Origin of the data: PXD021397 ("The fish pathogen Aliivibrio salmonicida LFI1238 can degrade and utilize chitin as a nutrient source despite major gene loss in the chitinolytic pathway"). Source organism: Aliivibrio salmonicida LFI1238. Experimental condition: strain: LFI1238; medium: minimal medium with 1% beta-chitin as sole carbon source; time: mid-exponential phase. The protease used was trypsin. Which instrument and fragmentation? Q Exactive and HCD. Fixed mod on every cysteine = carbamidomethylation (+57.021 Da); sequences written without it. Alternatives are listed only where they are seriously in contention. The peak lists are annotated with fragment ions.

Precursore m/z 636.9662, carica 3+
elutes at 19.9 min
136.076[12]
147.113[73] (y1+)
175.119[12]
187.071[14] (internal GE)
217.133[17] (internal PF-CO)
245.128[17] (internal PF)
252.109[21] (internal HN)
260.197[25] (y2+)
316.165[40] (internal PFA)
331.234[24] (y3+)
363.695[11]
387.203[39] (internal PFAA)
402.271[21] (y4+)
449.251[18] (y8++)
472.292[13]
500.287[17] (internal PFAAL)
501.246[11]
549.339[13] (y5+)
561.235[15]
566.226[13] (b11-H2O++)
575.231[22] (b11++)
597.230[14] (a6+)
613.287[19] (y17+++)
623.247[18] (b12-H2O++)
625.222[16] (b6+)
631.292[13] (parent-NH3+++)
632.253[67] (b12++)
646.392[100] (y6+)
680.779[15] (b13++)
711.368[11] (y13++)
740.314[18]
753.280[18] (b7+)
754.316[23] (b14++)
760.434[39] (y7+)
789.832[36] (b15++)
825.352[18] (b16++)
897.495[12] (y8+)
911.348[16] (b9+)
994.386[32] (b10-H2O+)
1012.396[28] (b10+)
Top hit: AGEDDHQSATHNPFAALK, probability 99%
Chemical formula: C81H121N25O29
Precursor error: +0.3 ppm
Matched intensity: 90%
Measured neutral mass: 1907.877 Da
Order not shown by the fragments: G2-D5, S8-A9